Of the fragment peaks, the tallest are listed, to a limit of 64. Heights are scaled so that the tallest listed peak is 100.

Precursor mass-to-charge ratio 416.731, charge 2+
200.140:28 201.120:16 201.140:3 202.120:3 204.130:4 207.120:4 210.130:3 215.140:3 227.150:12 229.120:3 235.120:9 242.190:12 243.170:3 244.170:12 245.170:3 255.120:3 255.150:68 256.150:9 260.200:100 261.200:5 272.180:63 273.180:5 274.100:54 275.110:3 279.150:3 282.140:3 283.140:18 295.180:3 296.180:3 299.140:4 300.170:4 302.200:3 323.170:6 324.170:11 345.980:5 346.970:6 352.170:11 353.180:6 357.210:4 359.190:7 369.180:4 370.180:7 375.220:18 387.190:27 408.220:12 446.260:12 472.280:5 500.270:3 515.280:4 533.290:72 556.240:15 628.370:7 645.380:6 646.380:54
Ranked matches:
1. WLSADLK (high)
Modified residues: none | Calculated monoisotopic mass: 831.4491 Da | Explained intensity: 46% | From protein: Ornithine transcarbamylase, mitochondrial (Otc, P00481) | Residues: 58-64 | Species: Rattus norvegicus | Neutral mass: 831.447 Da | Cleavage: one end was not made by the enzyme | Stretches of unproven order: L6-K7
Matched peaks: int DL (229.120), y(2)-NH3 (243.170), y(2) (260.200), a(2) (272.180), b(2) (300.170), y(3)-H2O (357.210), y(3) (375.220), parent-NH3²⁺ (408.220), y(4) (446.260), y(5)-H2O (515.280), y(5) (533.290), y(6)-H2O (628.370), y(6) (646.380)

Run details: Sample species: Rattus norvegicus. For digestion, trypsin was used. Measurements were performed with Q Exactive HF-X as the instrument.